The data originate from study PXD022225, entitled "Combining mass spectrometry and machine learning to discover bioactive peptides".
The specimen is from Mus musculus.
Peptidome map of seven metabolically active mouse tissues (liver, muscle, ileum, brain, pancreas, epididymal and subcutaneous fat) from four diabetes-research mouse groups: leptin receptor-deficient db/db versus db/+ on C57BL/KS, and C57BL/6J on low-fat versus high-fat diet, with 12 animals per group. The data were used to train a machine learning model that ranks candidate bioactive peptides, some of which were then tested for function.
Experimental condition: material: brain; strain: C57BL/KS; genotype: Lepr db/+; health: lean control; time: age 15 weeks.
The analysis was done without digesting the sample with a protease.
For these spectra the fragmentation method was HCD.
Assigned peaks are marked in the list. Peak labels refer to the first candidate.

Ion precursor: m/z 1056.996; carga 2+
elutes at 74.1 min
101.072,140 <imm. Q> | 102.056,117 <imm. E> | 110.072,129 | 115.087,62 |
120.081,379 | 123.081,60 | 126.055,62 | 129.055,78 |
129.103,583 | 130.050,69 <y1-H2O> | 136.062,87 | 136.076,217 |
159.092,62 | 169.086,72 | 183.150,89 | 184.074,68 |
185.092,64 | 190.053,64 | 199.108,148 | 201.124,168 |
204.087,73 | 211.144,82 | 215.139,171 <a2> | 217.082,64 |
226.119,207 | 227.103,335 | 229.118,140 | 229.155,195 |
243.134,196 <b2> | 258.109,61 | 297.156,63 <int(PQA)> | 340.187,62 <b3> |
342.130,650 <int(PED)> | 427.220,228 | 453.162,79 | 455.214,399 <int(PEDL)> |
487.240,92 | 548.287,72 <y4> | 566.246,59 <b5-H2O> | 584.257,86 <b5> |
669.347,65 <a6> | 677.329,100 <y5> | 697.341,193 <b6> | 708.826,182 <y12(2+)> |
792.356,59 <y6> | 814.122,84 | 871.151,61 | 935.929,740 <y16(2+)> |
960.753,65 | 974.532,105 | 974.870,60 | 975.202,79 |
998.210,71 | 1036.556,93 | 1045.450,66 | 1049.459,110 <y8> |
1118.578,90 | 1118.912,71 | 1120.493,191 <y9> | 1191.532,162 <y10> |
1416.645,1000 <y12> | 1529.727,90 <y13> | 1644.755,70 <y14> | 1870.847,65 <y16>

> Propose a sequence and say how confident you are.
LEPEDLPQAAEQDEMRLE
Posterior probability: 99%

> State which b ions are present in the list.
b2, b3, b5 and b6.

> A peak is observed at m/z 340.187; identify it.
Ion b3 is the peak at m/z 340.187: the first 3 residues (LEP), charge 1+.

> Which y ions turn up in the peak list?
y4, y5, y6, y8, y9, y10, y12, y13, y14 and y16.